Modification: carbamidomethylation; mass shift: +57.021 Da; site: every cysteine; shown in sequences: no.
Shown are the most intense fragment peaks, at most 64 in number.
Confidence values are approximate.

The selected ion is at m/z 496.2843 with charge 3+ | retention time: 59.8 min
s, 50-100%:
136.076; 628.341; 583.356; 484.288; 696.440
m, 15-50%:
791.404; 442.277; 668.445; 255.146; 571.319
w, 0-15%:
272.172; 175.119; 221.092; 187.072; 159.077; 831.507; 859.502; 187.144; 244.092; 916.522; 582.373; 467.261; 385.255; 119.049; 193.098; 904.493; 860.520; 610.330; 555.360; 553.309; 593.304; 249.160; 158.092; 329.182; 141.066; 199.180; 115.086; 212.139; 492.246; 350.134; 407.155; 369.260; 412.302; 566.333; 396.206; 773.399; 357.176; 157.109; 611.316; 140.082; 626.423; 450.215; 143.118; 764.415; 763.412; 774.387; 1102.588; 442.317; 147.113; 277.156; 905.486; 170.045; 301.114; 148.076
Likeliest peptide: RVIDVLYGEGLPR
Confidence: 0.99
Other possibilities: none close
Formula: C67H111N19O19
Calculated monoisotopic mass: 1485.8304 Da
Precursor mass error: +0.5 ppm
Cleavages seen: 10 of 12
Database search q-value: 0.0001
Protein match: Hydrogenase expression/formation protein HypE (hypE, A0A857DH70)
Taxon: Dehalobacter restrictus
Precursor neutral mass: 1485.831 Da
Stretches of unproven order: R1-I3
Peak identities:
- 175.119: y1
- 272.172: y2
- 385.255: y3
- 442.277: y4
- 571.319: y5
- 628.341: y6
- 791.404: y7
- 396.206: y7^2+
- 904.493: y8
- 369.260: b3
- 484.288: b4
- 583.356: b5
- 696.440: b6
- 859.502: b7
- 916.522: b8
- 1102.588: b10
- 157.109: y1-H2O
- 158.092: y1-NH3
- 255.146: y2-NH3
- 553.309: y5-H2O
- 277.156: y5-H2O^2+
- 610.330: y6-H2O
- 611.316: y6-NH3
- 773.399: y7-H2O
- 467.261: b4-NH3
- 566.333: b5-NH3
- 555.360: a5
- 668.445: a6
- 831.507: a7
- 159.077: int(GE-CO)
- 187.072: int(GE)
- 193.098: int(YG-CO)
- 221.092: int(YG)
- 244.092: int(GEG)
- 350.134: int(YGE)
- 357.176: int(GEGL)
- 407.155: int(YGEG)
- 136.076: imm(Y)

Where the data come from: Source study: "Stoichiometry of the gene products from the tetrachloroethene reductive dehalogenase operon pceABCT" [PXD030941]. Taxonomy: Dehalobacter restrictus. The proteins had been digested by trypsin. Instrument: Orbitrap Exploris 480; fragmentation: HCD.